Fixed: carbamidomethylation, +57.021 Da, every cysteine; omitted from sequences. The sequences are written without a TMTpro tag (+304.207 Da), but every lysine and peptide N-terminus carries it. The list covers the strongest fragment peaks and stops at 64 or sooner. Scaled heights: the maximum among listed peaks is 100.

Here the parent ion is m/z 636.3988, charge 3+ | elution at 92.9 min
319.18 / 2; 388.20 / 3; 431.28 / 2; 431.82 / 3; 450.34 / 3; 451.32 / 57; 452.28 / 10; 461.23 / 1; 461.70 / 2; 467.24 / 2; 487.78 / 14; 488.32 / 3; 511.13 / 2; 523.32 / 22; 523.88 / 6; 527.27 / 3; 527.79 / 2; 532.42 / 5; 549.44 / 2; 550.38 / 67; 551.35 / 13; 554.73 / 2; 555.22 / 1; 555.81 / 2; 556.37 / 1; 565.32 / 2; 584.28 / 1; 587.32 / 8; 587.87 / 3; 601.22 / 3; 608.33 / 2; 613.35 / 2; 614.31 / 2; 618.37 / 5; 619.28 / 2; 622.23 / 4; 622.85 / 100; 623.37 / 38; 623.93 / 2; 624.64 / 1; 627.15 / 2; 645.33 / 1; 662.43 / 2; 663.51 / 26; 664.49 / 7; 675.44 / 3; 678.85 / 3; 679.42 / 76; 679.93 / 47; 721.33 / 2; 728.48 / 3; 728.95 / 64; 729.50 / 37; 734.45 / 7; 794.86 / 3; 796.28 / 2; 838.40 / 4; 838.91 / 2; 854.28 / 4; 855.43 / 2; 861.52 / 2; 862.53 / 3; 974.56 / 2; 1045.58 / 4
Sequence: TAVVEGLAQAIVK
Chance of being right: 0.99
Modifications: only the fixed ones; Error: -0.1 ppm; Share of listed intensity explained: 69%; Bond coverage: 8 of 12; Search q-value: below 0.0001; Precursor neutral mass: 1906.175 Da; Stretches of unproven order: T1-V4, E5-G6
Fragment ions: 431.28 -> b6^2+ | 451.32 -> y1 | 452.28 -> y1 13C | 467.24 -> y6^2+ | 487.78 -> b7^2+ | 523.32 -> b8^2+ | 532.42 -> y2-H2O | 550.38 -> y2 | 551.35 -> y2 13C | 587.32 -> b9^2+ | 622.85 -> b10^2+ | 663.51 -> y3 | 664.49 -> y3 13C | 675.44 -> b4 | 679.42 -> b11^2+ | 728.95 -> b12^2+ | 734.45 -> y4 | 861.52 -> b6 | 862.53 -> y5 | 974.56 -> b7 | 1045.58 -> b8

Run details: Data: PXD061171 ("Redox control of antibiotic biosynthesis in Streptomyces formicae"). The material is from Streptomyces formicae. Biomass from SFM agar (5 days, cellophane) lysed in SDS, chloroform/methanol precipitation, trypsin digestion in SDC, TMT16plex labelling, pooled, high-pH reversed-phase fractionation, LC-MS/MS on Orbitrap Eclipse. The sample: material: whole-cell biomass; medium: SFM agar; time: 5 days growth. Proteolytic enzyme: trypsin. Data were collected with CID fragmentation on Orbitrap Eclipse. Fragment masses are of low resolution, good to about 0.5 m/z.